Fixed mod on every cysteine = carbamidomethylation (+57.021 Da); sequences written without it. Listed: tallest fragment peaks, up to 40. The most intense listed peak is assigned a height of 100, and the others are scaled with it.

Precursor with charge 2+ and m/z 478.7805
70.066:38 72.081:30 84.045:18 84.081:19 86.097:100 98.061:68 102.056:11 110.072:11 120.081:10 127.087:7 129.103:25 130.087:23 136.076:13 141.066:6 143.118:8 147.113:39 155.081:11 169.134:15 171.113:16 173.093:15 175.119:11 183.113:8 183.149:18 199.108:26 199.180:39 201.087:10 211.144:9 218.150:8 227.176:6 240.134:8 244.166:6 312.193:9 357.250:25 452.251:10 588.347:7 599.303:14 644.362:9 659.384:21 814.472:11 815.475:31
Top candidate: IAP[Oxidation]ADGKIR
Conf.: 35%
Runners-up: LSPATPSRK 20%
The fragments do not clearly separate these candidates.
Measured neutral mass: 955.546 Da
Identified fragments (best match): y1 = 175.119, y5 = 588.347, y6 = 659.384, imm(P) = 70.066, imm(K-NH3) = 84.081, imm(L/I) = 86.097

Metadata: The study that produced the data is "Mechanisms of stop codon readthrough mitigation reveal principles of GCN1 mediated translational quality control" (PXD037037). Species in the dataset: Caenorhabditis elegans and Homo sapiens. Proteins were cut into peptides with trypsin. The peptide ions were fragmented by HCD; the mass spectrometer was Q Exactive HF.